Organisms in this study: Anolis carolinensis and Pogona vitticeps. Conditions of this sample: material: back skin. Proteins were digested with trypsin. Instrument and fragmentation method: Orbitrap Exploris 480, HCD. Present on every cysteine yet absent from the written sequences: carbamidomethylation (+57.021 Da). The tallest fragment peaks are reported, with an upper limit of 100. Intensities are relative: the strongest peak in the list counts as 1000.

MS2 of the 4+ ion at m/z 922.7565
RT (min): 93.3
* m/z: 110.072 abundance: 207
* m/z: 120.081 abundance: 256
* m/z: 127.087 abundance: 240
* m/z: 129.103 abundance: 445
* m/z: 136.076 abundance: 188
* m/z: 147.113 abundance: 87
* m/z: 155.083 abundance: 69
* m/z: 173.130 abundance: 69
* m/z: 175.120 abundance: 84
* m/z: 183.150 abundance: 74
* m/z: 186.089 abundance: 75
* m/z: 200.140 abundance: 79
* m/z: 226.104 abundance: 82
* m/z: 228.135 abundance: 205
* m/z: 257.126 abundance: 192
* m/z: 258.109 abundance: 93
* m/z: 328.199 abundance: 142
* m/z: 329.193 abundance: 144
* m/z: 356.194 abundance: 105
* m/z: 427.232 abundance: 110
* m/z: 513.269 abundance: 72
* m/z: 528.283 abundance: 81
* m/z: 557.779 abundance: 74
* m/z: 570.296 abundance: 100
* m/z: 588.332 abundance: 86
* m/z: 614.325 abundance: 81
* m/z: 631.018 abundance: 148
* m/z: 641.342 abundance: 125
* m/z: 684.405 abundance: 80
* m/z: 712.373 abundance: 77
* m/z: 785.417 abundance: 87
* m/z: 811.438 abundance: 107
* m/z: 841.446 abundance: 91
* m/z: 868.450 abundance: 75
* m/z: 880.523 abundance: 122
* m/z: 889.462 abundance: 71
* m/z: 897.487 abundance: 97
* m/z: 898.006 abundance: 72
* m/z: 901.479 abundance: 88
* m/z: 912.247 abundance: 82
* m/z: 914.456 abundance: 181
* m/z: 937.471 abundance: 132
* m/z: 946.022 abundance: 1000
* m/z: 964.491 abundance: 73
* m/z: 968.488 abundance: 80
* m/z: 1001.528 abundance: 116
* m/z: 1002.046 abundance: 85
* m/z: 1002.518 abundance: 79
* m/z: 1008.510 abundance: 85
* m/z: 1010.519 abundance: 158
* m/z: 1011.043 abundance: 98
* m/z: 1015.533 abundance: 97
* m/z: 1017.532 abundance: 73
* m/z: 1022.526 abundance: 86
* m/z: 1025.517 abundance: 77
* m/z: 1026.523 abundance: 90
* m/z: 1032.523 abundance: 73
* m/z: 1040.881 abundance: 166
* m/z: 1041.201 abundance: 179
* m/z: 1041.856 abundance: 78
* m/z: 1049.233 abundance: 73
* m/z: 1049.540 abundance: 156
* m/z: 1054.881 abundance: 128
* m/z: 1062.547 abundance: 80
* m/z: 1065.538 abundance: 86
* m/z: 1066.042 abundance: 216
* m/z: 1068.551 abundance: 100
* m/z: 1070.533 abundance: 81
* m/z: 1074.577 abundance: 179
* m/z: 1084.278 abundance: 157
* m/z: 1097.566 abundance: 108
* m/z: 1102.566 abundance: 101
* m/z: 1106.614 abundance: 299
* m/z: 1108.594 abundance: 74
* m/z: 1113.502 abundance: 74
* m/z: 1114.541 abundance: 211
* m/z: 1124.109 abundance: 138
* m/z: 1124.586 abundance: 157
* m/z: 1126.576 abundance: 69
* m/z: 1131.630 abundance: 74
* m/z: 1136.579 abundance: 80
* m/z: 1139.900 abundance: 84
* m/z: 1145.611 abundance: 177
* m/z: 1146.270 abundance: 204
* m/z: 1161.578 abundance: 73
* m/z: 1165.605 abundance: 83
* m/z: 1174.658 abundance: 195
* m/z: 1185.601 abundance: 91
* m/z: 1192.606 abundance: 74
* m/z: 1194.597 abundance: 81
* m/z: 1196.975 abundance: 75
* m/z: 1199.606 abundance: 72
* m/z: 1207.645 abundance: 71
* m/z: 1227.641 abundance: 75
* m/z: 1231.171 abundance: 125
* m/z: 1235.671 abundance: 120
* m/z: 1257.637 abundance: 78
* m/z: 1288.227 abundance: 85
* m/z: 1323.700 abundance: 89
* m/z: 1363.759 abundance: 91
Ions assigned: nothing assigned
Possible sequences: no confident match
Neutral mass: 3686.997 Da